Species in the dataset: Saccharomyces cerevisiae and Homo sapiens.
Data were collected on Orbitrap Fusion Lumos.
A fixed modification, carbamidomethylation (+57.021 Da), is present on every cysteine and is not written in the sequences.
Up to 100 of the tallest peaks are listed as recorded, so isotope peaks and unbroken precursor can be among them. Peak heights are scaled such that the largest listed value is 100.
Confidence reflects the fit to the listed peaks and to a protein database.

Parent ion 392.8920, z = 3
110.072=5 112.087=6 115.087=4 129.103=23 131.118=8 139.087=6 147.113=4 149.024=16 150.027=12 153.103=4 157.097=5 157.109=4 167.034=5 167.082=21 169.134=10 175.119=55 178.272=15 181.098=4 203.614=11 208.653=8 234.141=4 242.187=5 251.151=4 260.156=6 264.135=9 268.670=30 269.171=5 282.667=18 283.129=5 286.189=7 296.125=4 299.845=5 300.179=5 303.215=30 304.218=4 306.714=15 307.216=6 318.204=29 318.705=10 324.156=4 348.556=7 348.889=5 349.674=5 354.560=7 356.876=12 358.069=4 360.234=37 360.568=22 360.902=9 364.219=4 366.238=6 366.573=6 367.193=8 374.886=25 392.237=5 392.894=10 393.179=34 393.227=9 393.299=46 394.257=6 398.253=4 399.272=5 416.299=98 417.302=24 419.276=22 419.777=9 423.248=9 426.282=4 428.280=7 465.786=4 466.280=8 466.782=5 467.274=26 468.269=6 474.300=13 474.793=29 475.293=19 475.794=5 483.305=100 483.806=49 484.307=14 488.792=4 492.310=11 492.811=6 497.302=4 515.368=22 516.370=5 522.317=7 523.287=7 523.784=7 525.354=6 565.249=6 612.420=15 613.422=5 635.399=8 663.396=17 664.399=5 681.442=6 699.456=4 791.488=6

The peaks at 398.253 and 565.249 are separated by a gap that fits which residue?
The gap amounts to 166.996; the matching residue is serine (S) with phosphorylation at residue mass 166.998.

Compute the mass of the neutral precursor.
1175.654 Da; that is (m/z − 1.00728) times 3.

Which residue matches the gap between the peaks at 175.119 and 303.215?
Subtraction gives 128.096, which matches the residue mass of lysine (K) (128.095).

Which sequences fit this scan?
  LQRS(ph)PVLKR, 0.99

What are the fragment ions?
  175.119 y1
  303.215 y2
  416.299 y3
  208.653 y3++
  515.368 y4
  612.420 y5
  306.714 y5++
  468.269 y7++
  398.253 b3
  565.249 b4
  283.129 b4++
  157.109 y1-H2O
  286.189 y2-NH3
  399.272 y3-NH3
  681.442 y6-H3PO4
  419.276 y7-H3PO4++
  483.305 y8-H3PO4++
  523.287 y8-H2O++
  467.274 b4-H3PO4
  234.141 b4-H3PO4++
  282.667 b5-H3PO4++
  663.396 b6-H3PO4
  360.234 prec-H3PO4+++
  392.894 prec+++
  242.187 int(LK)
  112.087 imm. R-NH3
  304.218 y2 isotope
  307.216 y5++ isotope
  360.568 prec-H3PO4+++ isotope
  360.902 prec-H3PO4+++ 2nd isotope
  393.227 prec+++ isotope
  417.302 y3 isotope
  419.777 y7-H3PO4++ isotope
  483.806 y8-H3PO4++ isotope
  484.307 y8-H3PO4++ 2nd isotope
  516.370 y4 isotope
  523.784 y8-H2O++ isotope
  613.422 y5 isotope
  664.399 b6-H3PO4 isotope

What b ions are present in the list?
b3 and b4.